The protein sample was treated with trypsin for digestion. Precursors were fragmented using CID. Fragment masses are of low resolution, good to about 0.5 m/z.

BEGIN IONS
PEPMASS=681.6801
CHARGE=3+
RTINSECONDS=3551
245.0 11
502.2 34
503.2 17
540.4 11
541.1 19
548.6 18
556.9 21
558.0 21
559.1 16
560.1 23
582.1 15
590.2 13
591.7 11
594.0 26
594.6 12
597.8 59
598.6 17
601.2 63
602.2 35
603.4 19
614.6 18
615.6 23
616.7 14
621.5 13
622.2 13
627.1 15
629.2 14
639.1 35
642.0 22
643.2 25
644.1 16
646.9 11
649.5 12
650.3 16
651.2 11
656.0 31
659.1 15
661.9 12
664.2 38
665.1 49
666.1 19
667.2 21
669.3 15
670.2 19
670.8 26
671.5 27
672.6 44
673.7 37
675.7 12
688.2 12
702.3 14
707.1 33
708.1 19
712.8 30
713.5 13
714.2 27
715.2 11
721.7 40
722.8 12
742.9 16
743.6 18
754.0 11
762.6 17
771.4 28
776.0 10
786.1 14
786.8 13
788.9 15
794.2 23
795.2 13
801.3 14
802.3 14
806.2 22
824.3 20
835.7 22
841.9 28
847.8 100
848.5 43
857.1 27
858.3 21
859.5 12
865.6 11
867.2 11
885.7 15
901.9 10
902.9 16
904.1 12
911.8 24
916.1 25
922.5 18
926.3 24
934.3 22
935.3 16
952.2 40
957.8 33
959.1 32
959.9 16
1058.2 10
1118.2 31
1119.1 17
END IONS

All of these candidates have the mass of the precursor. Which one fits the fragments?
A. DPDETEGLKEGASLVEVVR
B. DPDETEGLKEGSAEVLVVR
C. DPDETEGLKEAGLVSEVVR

It's A: DPDETEGLKEGASLVEVVR. b and y ions matched: 20 for A, 14 for B and 17 for C.

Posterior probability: 99%
Annotation: 502.2: y(4), 594.0: y(11)++, 601.2: y(5), 650.3: y(12)++, 665.1: b(13)++, 675.7: p-H2O+++, 712.8: b(14)-H2O++, 714.2: y(6), 715.2: y(6) isotope, 721.7: b(14)++, 771.4: b(15)++, 801.3: y(7), 835.7: b(16)++, 857.1: b(8), 916.1: y(17)++